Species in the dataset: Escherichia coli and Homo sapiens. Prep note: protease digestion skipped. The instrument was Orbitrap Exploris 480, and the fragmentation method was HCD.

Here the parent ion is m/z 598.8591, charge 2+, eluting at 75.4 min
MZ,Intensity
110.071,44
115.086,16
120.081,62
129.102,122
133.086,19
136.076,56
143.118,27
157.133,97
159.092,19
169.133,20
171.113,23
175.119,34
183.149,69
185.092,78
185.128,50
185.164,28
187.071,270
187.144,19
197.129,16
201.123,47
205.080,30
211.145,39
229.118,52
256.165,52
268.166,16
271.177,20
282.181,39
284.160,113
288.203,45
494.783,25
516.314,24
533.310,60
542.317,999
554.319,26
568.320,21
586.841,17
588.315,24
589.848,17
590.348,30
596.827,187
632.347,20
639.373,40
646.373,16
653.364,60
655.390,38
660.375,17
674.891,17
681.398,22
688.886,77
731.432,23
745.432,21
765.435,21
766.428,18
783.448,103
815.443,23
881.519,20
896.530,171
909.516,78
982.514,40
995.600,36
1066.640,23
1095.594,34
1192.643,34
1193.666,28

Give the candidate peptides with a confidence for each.
#1 [Acetyl]-AAVLQRVERL (confidence 99%)

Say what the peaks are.
185.092 b2
256.165 a3
271.177 y2-NH3
284.160 b3
288.203 y2
516.314 y4
533.310 b9²⁺
589.848 precursor-H2O²⁺
590.348 precursor-NH3²⁺
655.390 y5-NH3
783.448 y6-NH3
881.519 a8
896.530 y7-NH3
909.516 b8
995.600 y8-NH3
1066.640 y9-NH3

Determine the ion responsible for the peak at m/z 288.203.
m/z 288.203: y2, the last 2 residues (RL), charge 1+.

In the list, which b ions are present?
b2, b3, b8 and b9.

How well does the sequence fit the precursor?
Taking 598.8591 as the calculated m/z, the error equals 0.0 ppm.